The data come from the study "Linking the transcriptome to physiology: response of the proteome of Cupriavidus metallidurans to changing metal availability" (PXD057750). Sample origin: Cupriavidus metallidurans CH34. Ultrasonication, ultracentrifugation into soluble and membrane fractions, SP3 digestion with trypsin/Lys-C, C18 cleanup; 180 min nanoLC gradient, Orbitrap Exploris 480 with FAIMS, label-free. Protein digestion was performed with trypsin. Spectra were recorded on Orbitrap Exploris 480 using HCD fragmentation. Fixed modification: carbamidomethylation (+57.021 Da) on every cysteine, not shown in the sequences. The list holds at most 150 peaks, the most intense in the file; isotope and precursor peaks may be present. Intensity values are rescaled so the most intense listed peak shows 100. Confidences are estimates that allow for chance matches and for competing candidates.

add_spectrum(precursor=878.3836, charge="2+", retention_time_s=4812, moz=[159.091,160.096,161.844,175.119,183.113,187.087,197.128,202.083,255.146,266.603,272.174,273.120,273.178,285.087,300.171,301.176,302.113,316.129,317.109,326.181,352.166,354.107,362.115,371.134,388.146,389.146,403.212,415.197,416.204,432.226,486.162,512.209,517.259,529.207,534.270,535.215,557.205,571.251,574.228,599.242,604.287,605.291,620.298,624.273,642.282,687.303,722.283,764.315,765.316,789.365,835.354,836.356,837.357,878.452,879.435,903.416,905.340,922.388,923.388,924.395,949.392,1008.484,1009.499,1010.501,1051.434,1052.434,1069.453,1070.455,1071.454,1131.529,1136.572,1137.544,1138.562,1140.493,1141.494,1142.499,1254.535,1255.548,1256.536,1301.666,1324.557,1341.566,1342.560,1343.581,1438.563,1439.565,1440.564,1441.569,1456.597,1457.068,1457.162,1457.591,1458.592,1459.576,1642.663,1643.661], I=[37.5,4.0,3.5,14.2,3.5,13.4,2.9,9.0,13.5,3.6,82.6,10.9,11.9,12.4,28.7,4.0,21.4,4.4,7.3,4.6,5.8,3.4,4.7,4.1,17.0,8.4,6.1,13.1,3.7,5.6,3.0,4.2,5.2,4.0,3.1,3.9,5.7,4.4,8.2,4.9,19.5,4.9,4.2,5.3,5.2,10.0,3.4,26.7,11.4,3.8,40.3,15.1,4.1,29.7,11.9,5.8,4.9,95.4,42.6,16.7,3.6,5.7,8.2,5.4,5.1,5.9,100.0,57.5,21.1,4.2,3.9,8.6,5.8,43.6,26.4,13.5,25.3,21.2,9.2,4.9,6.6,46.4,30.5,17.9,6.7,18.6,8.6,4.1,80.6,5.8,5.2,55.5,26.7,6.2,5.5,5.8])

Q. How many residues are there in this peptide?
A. 15 residues long.

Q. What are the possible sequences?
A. IWDSNAFSACSNMPR (99%)

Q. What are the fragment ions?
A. 159.091 immonium W | 160.096 immonium W M+1 | 175.119 y1 | 202.083 SN internal | 255.146 y2-17 | 272.174 y2 | 273.120 SNA internal | 273.178 y2 M+1 | 300.171 b2 | 301.176 b2 M+1 | 302.113 WD internal | 317.109 DSN internal | 362.115 CSN internal | 371.134 WDS-18 internal | 388.146 DSNA internal | 389.146 WDS internal | 403.212 y3 | 415.197 b3 | 416.204 b3 M+1 | 517.259 y4 | 599.242 b5-17 | 604.287 y5 | 605.291 y5 M+1 | 687.303 b6 | 764.315 y6 | 765.316 y6 M+1 | 835.354 y7 | 836.356 y7 M+1 | 837.357 y7 M+2 | 922.388 y8 | 923.388 y8 M+1 | 924.395 y8 M+2 | 1052.434 y9-17 | 1069.453 y9 | 1070.455 y9 M+1 | 1071.454 y9 M+2 | 1140.493 y10 | 1141.494 y10 M+1 | 1142.499 y10 M+2 | 1254.535 y11 | 1255.548 y11 M+1 | 1341.566 y12 | 1342.560 y12 M+1 | 1439.565 y13-17 | 1440.564 y13-17 M+1 | 1441.569 y13-17 M+2 | 1456.597 y13 | 1457.591 y13 M+1 | 1458.592 y13 M+2 | 1642.663 y14 | 1643.661 y14 M+1

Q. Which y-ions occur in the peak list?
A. y1, y2, y3, y4, y5, y6, y7, y8, y9, y10, y11, y12, y13 and y14.

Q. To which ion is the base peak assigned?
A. Ion: y9. m/z: 1069.453. Corresponds to the last 9 residues (FSACSNMPR), charge 1+.

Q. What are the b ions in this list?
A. b2, b3 and b6.

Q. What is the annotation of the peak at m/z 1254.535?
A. The peak at m/z 1254.535 is y11: the last 11 residues (NAFSACSNMPR), charge 1+.